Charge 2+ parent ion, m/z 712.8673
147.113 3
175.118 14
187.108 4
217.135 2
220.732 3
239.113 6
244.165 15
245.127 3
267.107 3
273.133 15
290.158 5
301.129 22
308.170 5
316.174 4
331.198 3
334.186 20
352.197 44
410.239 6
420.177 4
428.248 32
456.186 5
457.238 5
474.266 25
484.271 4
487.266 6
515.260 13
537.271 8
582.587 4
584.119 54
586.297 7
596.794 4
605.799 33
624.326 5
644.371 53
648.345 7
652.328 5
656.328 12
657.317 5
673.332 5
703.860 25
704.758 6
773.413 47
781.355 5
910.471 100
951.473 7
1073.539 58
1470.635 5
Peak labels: 175.118 y1, 474.266 y4, 644.371 y6, 773.413 y7, 910.471 y8, 1073.539 y9, 537.271 y9^2, 605.799 y10^2, 656.328 y11^2, 352.197 b3, 515.260 b4, 781.355 b6, 951.473 b8, 457.238 y4-NH3, 596.794 y10-H2O^2, 334.186 b3-H2O, 487.266 a4, 703.860 prec-H2O^2, 239.113 TH internal, 267.107 HE internal, 273.133 HY-CO internal, 301.129 HY internal
Best hit: LTHYHEGLPTTR
Probability correct: 99%
Modified residues: none; Formula: C63H97N19O19; Monoisotopic mass: 1423.7208 Da; Share of listed intensity explained: 72%; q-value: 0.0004; Order not fixed by the main ion series: G7-L8, P9-T11

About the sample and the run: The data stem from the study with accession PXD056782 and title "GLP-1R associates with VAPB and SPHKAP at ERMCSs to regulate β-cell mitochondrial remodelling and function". Material from Rattus norvegicus was analysed. The sample: material: beta cell line (insulinoma cells); extract: anti-FLAG co-immunoprecipitate, on-bead tryptic digest. Digest: trypsin. Which instrument and fragmentation? Q Exactive and HCD.